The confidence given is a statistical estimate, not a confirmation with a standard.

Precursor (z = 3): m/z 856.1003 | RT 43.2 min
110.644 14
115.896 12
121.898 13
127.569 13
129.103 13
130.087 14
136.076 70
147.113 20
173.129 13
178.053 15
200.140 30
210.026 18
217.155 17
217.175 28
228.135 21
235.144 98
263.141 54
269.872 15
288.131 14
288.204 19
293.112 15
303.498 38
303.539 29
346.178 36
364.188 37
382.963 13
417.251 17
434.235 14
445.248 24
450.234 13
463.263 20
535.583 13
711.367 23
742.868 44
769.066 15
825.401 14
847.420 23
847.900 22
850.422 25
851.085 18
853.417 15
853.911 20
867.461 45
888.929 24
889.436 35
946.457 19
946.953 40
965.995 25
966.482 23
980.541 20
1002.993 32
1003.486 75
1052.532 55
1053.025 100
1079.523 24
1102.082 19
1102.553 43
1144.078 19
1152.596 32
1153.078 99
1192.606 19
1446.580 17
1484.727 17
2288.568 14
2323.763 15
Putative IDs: {"VYTVVLDAGHGGSDSGAIGVSGKYEK": "good"}
Modifications: none
Elemental formula: C112H176N30O39
Precursor mass error: +3.1 ppm
Explained intensity: 53%
Backbone bonds with an ion: 11 of 25
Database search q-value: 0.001
From protein: N-acetylmuramoyl-L-alanine amidase (KB449_11295, A0ABT6TI73)
Precursor neutral mass: 2565.279 Da
Peak annotations: y_22^2 M+1 = 1053.025; a_2 = 235.144; y_21^2 M+1 = 1003.486; Imm-Y = 136.076; y_22^2 = 1052.532; b_2 = 263.141; y_8 = 867.461; y_20^2 M+1 = 946.953; b_3 = 364.188; b_3-H2O = 346.178; y_19^2 M+1 = 889.436; y_24^2 = 1152.596; y_21^2 = 1002.993; b_18^2 = 850.422; b_4-H2O = 445.248; y_19^2 = 888.929; y_6 = 711.367; b_4 = 463.263; y_9 = 980.541; y_1 = 147.113; y_20^2 = 946.457; y_24-NH3^2 = 1144.078; y_18^2 = 853.417; y_1-NH3 = 130.087; y_8^2 = 434.235; y_1-H2O = 129.103

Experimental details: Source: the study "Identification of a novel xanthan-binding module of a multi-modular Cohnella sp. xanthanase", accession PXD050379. The sample under study is from Cohnella sp. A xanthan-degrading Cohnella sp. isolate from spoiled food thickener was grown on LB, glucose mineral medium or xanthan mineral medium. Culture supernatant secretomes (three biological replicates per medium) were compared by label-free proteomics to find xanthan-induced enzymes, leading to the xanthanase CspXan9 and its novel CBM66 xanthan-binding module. Digestion was done with trypsin. Instrument: Q Exactive HF; fragmentation: HCD.